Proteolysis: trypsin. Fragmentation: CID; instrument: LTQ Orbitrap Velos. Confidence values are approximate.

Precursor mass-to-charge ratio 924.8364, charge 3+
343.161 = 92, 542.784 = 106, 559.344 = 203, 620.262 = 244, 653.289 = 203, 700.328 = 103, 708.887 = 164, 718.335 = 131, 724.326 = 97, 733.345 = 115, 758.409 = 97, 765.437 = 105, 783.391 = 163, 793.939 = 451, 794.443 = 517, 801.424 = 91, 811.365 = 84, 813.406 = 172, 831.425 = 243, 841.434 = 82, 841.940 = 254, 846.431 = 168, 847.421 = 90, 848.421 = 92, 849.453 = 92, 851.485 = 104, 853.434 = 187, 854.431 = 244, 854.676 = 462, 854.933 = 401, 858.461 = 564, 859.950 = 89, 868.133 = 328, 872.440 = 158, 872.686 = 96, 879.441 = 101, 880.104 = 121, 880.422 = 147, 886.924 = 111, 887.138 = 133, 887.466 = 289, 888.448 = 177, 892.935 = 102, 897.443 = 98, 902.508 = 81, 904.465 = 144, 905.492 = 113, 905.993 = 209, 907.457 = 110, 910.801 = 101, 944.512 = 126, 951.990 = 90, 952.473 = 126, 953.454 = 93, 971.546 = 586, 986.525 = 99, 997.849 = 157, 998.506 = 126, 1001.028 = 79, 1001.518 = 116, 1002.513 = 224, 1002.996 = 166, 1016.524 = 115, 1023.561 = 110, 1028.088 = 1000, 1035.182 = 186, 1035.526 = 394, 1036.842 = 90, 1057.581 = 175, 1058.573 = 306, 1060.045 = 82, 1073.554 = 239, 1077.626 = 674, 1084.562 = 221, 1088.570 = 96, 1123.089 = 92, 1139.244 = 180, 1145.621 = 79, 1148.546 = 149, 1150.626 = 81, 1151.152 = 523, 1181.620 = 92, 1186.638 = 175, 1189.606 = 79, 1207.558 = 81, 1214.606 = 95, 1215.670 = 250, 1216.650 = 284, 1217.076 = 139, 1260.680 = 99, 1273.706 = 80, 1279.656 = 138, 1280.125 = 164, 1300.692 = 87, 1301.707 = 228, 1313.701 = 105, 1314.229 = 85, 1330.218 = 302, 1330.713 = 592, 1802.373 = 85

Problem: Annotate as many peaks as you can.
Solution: 343.16 = b4, 559.34 = y5, 700.33 = b7-18, 708.89 = y12^2+, 718.34 = b7, 765.44 = y13^2+, 793.94 = y14^2+, 794.44 = y14^2+ iso1, 813.41 = b8-18, 831.43 = b8, 849.45 = y15-18^2+, 858.46 = y15^2+, 868.13 = y23^3+, 887.14 = y24^3+, 887.47 = y24^3+ iso1, 905.99 = y16-18^2+, 944.51 = b9, 971.55 = y17^2+, 1028.09 = y18^2+, 1057.58 = b10, 1077.63 = y19^2+, 1145.62 = y10, 1151.15 = y20^2+, 1186.64 = b11, 1215.67 = y21^2+, 1260.68 = y11, 1301.71 = y23^2+, 1313.70 = b24^2+, 1330.22 = y24^2+, 1330.71 = y24^2+ iso1

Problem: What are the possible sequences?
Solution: LGGDEFVLLLEGIRDEESLKGILEK
Assignment confidence: firm